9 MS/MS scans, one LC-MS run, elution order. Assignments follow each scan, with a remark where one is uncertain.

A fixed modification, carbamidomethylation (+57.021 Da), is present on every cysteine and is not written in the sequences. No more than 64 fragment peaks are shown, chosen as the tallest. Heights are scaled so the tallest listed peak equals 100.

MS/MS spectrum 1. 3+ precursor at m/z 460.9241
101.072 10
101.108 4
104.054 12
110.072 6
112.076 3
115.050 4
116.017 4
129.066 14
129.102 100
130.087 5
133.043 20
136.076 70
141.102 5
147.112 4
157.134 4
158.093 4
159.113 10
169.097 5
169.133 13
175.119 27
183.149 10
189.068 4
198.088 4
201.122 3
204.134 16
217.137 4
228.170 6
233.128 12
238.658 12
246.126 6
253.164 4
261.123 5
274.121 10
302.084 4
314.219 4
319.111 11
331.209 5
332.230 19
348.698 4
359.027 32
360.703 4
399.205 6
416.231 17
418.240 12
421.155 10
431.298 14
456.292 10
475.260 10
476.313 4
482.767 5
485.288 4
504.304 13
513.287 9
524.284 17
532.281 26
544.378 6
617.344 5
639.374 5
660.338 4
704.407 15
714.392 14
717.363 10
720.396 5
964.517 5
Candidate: KMGVPYCIVKGK via the M+1 peak - 0.99
Mods: only the fixed ones
Elemental formula: C62H106N16O15S2
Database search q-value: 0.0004
Assignments:
129.102 → y1-H2O
136.076 → Imm-Y
133.043 → Imm-C(cam)
332.230 → y3
416.231 → b4
204.134 → y2
704.407 → y6
431.298 → y4
104.054 → Imm-M
421.155 → internal PYC
513.287 → b5
544.378 → y5
399.205 → b4-NH3
482.767 → y8(2+)
130.087 → y1-NH3
964.517 → y8
314.219 → y3-H2O
147.112 → y1
485.288 → a5
101.108 → a1

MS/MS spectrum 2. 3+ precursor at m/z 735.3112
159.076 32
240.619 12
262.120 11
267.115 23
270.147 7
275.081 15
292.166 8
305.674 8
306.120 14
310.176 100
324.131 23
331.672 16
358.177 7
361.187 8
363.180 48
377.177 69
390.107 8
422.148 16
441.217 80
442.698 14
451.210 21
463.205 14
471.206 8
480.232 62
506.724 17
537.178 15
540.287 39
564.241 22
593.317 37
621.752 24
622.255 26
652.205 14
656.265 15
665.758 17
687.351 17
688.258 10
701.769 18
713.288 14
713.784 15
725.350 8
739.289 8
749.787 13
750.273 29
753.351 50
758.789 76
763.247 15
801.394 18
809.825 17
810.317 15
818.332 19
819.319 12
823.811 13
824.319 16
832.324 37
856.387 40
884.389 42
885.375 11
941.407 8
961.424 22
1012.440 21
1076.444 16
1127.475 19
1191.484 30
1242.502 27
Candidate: SWSCSPCWYGDNKQAAER via the M+2 peak - 0.45; else NCSMPMNYTEKQREEMR - 0.05
Another sequence also explains some of the peaks.
Assignments for the leading candidate:
358.177 → y3-NH3

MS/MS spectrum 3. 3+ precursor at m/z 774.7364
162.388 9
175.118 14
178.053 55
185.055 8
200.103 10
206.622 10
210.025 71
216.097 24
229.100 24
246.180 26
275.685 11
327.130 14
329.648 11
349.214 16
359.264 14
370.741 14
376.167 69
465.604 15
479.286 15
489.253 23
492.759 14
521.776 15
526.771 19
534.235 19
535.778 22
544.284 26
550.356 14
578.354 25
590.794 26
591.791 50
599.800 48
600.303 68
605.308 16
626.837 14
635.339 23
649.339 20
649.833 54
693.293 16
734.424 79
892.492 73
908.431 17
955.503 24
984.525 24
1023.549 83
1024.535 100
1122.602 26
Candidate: KRGHVFEESQVMGTPMFIVK via the M+2 peak - 0.90
Mods: none
Elemental formula: C104H166N28O28S2
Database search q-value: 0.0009
Assignments:
734.424 → y6
892.492 → y8
376.167 → internal PMF
600.303 → b10(2+) 13C
599.800 → b10(2+)
1122.602 → y10
590.794 → b10-H2O(2+)
246.180 → y2
578.354 → b5
489.253 → internal PMFI
535.778 → b9(2+)
649.339 → b11(2+)
526.771 → b9-H2O(2+)
479.286 → b4
550.356 → a5
359.264 → y3

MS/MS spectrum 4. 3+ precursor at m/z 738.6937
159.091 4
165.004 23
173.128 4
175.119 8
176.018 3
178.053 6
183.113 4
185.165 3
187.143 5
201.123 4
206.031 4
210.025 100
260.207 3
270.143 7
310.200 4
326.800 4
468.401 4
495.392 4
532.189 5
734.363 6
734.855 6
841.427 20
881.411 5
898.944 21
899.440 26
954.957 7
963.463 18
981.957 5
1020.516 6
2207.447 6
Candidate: SSLEDTLAETEGRYSTQLGR via the M+1 peak - 0.90
Mods: none
Elemental formula: C91H149N27O37
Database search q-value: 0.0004
Assignments:
899.440 → y16(2+) 13C
898.944 → y16(2+)
841.427 → y15(2+)
963.463 → y17(2+)
175.119 → y1
954.957 → y17-NH3(2+)
270.143 → b3-H2O
1020.516 → y9-NH3
734.363 → y13(2+)

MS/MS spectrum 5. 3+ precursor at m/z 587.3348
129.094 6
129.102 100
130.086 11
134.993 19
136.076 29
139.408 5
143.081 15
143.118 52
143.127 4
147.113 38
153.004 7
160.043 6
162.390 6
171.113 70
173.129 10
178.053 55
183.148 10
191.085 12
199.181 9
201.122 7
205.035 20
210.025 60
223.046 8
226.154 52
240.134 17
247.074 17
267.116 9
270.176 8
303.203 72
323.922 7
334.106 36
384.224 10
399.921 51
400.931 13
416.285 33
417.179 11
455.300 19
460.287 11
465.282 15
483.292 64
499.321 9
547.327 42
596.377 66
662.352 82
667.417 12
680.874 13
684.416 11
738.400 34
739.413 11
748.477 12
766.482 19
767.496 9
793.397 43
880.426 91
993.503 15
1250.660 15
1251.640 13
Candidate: VAIPKGTVLSMDMLGVK via the M+1 peak - 0.99
Mods: none
Elemental formula: C78H139N19O22S2
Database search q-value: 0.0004
Assignments:
129.102 → y1-H2O
880.426 → y8
662.352 → y6
303.203 → y3
171.113 → b2
596.377 → internal PKGTVL
483.292 → internal PKGTV
143.118 → a2
226.154 → internal PK
793.397 → y7
547.327 → y5
147.113 → y1
334.106 → internal SMD
738.400 → y14(2+)
416.285 → y4
766.482 → b8
247.074 → internal MD
993.503 → y9
1250.660 → y12
680.874 → y13-H2O(2+)
667.417 → b7
748.477 → b8-H2O
130.086 → y1-NH3
417.179 → internal DMLG
384.224 → internal PKGT
173.129 → internal TV-CO
201.122 → internal TV

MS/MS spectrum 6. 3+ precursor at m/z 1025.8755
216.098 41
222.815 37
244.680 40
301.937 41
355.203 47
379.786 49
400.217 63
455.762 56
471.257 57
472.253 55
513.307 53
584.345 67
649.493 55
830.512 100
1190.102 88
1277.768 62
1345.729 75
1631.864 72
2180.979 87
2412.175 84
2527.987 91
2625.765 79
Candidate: ALASGALLGCSIDITSQADSEAITNQKLVK via the M+1 peak - 0.60
Assignments:
830.512 → y7
1345.729 → y12
1631.864 → y15
584.345 → b7
400.217 → b5
471.257 → b6
472.253 → internal TNQK
216.098 → internal ASG

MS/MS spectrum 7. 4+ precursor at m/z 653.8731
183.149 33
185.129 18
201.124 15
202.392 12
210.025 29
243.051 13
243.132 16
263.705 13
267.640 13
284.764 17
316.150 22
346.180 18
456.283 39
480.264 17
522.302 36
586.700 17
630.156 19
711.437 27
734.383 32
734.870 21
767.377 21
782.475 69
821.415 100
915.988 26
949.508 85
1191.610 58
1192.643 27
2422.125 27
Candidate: LAAKLDVAPISDIIEIKSPDTFVR via the M+1 peak - 0.90
Mods: none
Elemental formula: C119H199N29O36
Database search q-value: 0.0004
Assignments:
821.415 → y7
949.508 → y8
782.475 → b8
456.283 → internal KLDV
522.302 → y4
734.383 → y6
711.437 → b7
316.150 → internal ISD
185.129 → b2
243.132 → internal IE
201.124 → internal IS

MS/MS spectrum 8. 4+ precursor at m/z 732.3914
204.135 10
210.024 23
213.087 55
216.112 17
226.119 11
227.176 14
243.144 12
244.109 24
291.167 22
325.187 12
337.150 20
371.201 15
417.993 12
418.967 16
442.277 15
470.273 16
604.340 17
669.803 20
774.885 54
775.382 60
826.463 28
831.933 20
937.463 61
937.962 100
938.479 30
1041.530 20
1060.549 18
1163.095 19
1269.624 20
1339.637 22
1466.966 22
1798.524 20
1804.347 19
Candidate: LLGWIQNKVPDLPINNFSRDWQSGK via the M+1 peak - 0.90
Mods: none
Elemental formula: C134H205N37O37
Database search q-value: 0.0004
Assignments:
937.962 → y16(2+) 13C
937.463 → y16(2+)
775.382 → y13(2+) 13C
774.885 → y13(2+)
291.167 → y3
1163.095 → y20-H2O(2+)
470.273 → b4
371.201 → internal QNK
227.176 → b2
325.187 → internal PIN
204.135 → y2

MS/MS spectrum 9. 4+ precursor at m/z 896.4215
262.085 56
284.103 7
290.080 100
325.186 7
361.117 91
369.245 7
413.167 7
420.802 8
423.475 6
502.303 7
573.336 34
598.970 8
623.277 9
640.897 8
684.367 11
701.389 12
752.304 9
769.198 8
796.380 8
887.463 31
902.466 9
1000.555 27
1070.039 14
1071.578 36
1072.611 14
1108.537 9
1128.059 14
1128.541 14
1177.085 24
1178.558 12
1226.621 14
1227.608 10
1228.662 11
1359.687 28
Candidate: CEAFGWNTYVVDGHDVEELCKALWQAQQVK via the M+2 peak - 0.85
Mods: only the fixed ones
Elemental formula: C159H234N42O49S2
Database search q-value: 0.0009
Assignments:
290.080 → b2
361.117 → b3
262.085 → a2
1071.578 → y9
573.336 → y5
887.463 → y7
1000.555 → y8
1177.085 → y20(2+)
1070.039 → y18(2+)
1226.621 → y21(2+)
701.389 → y6
684.367 → y6-NH3
502.303 → y4

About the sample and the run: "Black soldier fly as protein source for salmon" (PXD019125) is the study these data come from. Species: Salmo salar. The study tested how diets with graded levels of black soldier fly larvae meal or paste, replacing part of the protein of a fishmeal and plant protein control diet, affect gut health, immune response and the skin mucus proteome of pre-smolt Atlantic salmon. Seven diets (two controls, three larvae meal levels, two larvae paste levels) were fed to triplicate tanks for seven weeks, and skin mucus from three fish per diet was analysed by label-free proteomics. Sample details: material: skin mucus; time: 7 weeks of feeding. The enzyme used for digestion was trypsin. Fragmentation was carried out by HCD, with Q Exactive as the instrument.